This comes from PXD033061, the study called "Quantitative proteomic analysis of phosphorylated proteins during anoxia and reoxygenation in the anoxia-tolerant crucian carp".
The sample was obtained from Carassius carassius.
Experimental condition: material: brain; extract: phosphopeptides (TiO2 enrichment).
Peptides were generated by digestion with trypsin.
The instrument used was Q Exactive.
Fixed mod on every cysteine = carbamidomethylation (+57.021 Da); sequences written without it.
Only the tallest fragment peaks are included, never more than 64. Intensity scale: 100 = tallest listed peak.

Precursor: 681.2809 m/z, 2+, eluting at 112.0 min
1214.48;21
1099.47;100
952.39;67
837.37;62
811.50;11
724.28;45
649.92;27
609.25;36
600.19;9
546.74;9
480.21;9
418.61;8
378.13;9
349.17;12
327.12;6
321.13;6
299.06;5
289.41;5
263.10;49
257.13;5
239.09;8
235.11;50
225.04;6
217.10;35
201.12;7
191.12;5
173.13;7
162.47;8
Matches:
#1 FDFDLDEMSDK | 99%
Calculated mass: 1360.5493 Da | Share of listed intensity explained: 73% | Cleavages seen: 8 of 10 | Residues whose order the peaks leave open: S9-K11
Assigned peaks:
  349.17 y3
  480.21 y4
  609.25 y5
  724.28 y6
  837.37 y7
  952.39 y8
  1099.47 y9
  1214.48 y10
  263.10 b2
  235.11 a2
  378.13 DFD internal